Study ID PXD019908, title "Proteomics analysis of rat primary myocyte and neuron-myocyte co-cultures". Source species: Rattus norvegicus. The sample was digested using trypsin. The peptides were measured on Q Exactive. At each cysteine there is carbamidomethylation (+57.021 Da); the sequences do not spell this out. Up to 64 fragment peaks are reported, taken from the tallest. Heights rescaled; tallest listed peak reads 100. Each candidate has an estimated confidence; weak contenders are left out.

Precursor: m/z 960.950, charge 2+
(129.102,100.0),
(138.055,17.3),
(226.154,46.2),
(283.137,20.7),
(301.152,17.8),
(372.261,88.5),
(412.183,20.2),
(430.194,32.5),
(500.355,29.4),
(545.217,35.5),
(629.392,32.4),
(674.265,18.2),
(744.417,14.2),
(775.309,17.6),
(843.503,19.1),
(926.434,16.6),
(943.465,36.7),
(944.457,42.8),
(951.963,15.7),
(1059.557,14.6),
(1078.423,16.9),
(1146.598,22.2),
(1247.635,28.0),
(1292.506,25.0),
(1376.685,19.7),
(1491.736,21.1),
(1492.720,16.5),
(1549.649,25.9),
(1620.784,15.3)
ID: DGKEDETSTDVDEKPKK - very high, 99%
Mods: none
Formula: C78H129N21O35
Calculated mass: 1919.8960 Da
Explained intensity: 84%
Bonds covered: 11 of 16
Protein match: Monocarboxylate transporter 1 (Slc16a1, P53987)
Residues: 453-469
Organism: Rattus norvegicus
Observed mass: 1919.885 Da
Assignments:
ion	m/z
y3	372.26
y4	500.36
y5	629.39
y6	744.42
y7	843.50
y9	1059.56
y10	1146.60
y11	1247.64
y12	1376.69
y13	1491.74
y14	1620.78
b3	301.15
b4	430.19
b5	545.22
b6	674.27
b7	775.31
b10	1078.42
b12	1292.51
b14	1549.65
y1-H2O	129.10
b3-H2O	283.14
b4-H2O	412.18
prec-H2O²⁺	951.96
internal KP	226.15